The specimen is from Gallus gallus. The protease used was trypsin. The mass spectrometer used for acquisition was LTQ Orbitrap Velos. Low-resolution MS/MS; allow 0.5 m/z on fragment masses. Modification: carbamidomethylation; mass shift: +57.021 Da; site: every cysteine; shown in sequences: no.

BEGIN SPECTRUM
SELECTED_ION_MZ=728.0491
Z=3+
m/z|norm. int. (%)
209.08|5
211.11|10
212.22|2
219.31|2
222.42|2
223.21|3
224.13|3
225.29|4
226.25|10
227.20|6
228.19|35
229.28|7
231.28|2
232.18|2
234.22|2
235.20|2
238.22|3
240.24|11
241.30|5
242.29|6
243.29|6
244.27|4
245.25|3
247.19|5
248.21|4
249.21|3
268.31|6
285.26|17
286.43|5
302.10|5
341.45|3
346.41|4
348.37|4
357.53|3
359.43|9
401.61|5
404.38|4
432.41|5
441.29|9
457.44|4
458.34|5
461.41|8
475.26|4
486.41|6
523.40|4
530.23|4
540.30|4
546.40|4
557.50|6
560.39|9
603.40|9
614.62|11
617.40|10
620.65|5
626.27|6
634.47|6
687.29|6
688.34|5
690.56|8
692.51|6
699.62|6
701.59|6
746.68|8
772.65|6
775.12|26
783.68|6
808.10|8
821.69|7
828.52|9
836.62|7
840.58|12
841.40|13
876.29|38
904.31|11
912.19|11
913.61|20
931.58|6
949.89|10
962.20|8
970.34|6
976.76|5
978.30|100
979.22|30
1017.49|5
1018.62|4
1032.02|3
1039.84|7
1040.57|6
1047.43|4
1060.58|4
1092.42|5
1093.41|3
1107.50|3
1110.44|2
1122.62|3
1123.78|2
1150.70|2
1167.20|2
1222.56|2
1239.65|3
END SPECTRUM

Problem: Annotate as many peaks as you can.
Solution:
y18(2+) 978.30
y16(2+) 876.29
b2 228.19
y14(2+) 775.12
b3 285.26
y15(2+) 840.58
y17(2+) 949.89
b2-NH3 211.11
b6-NH3 617.40
y5 560.39
y4 461.41
b6 634.47
b4 432.41
y3 348.37
y2 234.22

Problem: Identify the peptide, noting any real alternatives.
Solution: NLGFAMGIEFREGSLVINSK
Match confidence: near certain

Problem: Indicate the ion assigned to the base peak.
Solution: Ion: y18(2+). m/z: 978.30. Corresponds to the last 18 residues (GFAMGIEFREGSLVINSK), charge 2+.

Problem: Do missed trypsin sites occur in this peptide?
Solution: 1 found, after R11.

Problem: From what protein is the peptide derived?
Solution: FACT complex subunit (A0A8V0X2U7), residues 18 to 37.

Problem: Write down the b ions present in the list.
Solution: b2, b3, b4 and b6.